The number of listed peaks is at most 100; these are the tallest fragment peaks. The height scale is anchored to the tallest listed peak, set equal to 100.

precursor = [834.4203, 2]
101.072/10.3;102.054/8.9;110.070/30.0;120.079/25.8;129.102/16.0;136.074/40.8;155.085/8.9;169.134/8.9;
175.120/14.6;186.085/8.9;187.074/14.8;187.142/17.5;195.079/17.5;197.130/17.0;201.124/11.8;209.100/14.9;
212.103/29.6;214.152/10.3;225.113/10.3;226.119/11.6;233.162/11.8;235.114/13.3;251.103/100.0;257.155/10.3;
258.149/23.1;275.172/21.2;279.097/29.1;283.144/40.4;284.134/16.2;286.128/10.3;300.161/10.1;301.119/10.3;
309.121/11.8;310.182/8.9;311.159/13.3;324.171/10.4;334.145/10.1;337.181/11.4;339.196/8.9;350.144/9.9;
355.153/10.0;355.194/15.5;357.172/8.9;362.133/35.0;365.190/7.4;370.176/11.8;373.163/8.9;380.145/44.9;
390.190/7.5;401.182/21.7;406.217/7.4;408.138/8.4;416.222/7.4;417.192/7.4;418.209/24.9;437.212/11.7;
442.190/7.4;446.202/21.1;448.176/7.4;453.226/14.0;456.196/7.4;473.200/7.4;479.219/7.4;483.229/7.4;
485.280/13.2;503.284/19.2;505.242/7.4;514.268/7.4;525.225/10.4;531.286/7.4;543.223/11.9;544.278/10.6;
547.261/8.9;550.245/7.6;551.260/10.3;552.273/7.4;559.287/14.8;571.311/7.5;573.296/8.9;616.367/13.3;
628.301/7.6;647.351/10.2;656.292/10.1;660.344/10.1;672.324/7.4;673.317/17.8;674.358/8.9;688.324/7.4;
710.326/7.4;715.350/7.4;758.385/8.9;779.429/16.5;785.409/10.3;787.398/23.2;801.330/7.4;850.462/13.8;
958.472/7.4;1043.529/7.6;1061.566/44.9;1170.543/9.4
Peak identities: y2 at 275.17 | y4 at 503.28 | y5 at 616.37 | y6 at 779.43 | y7 at 850.46 | y9 at 1061.57 | y9++ at 531.29 | b2 at 279.10 | b3 at 380.15 | y1-H2O at 129.10 | y2-NH3 at 258.15 | b3-H2O at 362.13 | a2 at 251.10 | internal PNAY at 446.20 | internal PNAYL at 559.29 | immonium Q at 101.07 | immonium Y at 136.07
Interpretation: DYTINPNAYLLDQK
Confidence in the match: 99%
Could also be: n/a
Mods: none
Molecular formula: C75H114N18O25
Theoretical neutral mass: 1666.8203 Da
Mass error: +3.5 ppm
Intensity explained: 33%
Bonds covered: 8 of 13
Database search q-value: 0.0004
From protein: Calicin (CCIN, G1SCE3)
Residues: 628-641
Taxon: Oryctolagus cuniculus
Precursor neutral mass: 1666.826 Da

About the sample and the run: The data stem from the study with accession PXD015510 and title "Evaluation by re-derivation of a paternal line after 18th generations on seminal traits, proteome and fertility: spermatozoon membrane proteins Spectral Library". Source species: Oryctolagus cuniculus cuniculus. The sample: strain: paternal line R; material: spermatozoa. The digestion used trypsin. What were the spectra measured on? TripleTOF 5600.